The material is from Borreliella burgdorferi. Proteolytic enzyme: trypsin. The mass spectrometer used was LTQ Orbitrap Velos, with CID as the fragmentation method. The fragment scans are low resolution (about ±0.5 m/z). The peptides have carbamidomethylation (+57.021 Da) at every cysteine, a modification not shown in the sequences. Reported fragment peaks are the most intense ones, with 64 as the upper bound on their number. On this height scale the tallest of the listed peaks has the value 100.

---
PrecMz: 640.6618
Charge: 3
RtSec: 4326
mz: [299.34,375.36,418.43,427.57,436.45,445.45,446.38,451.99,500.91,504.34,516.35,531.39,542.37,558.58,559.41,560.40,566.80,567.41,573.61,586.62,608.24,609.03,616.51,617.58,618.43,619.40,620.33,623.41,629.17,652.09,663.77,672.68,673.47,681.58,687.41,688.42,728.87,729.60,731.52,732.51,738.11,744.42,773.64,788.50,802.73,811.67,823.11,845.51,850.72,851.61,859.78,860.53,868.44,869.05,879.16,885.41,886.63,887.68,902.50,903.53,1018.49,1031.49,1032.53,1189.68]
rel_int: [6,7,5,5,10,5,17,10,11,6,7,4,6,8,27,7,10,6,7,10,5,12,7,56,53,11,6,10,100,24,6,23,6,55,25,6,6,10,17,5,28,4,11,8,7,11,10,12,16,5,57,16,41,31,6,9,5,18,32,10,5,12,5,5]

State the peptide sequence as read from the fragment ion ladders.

The precursor sits at m/z 640.6618 with charge 3+, so the neutral mass is 1918.964 Da.

y ladder (C-terminus first), start = water + proton (19.018):
y 375.36: +356.34 = a gap (residues unknown)
y 504.34: +128.98 = E
y 618.43: +114.09 = N
y 731.52: +113.09 = L/I
y 845.51: +113.99 = N
y 902.50: +56.99 = G
y 1031.49: +128.99 = E
Step from the last y ion to MH+: 888.48 = a gap (residues unknown)

b series, N-terminal residue first, counted from a proton (1.007):
b 299.34: +298.33 = a gap (residues unknown)
b 446.38: +147.04 = F
b 559.41: +113.03 = L/I
b 687.41: +128.00 = K/Q
b 788.50: +101.09 = T
b 1018.49: +229.99 = a gap, perhaps D + D, or E + T, or M + V
b 1189.68: +171.19 = a gap, perhaps G + N

b 788.50 plus y 1031.49 differs from the neutral mass plus two protons by 100.99 = T

So far the sequence reads <298.33>FL(K/Q)TTEGNLNE<356.34>, with masses in place of the unread parts. Each L may be isoleucine.

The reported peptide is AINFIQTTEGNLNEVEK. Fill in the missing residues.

298.33 = AIN (calculated 298.164)
356.34 = VEK (calculated 356.206)
Whole peptide: calculated 1918.964 Da, measured 1918.964.

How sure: 0.99
Peak annotations: 299.34 = b3, 375.36 = y3, 436.45 = b8-H2O++, 445.45 = b8++, 446.38 = b4, 451.99 = y8++, 500.91 = b9-H2O++, 504.34 = y4, 516.35 = y9++, 531.39 = a5, 542.37 = b5-NH3, 559.41 = b5, 560.40 = b5 M+1, 566.80 = y10++, 586.62 = b11-H2O++, 617.58 = y11++, 618.43 = y5, 619.40 = y5 M+1, 652.09 = b12++, 681.58 = y12++, 687.41 = b6, 688.42 = b6 M+1, 731.52 = y6, 732.51 = y6 M+1, 738.11 = y13++, 773.64 = b14++, 788.50 = b7, 811.67 = y14++, 823.11 = b15++, 845.51 = y7, 868.44 = y15++, 887.68 = b16++, 902.50 = y8, 903.53 = y8 M+1, 1018.49 = b9, 1031.49 = y9, 1032.53 = y9 M+1, 1189.68 = b11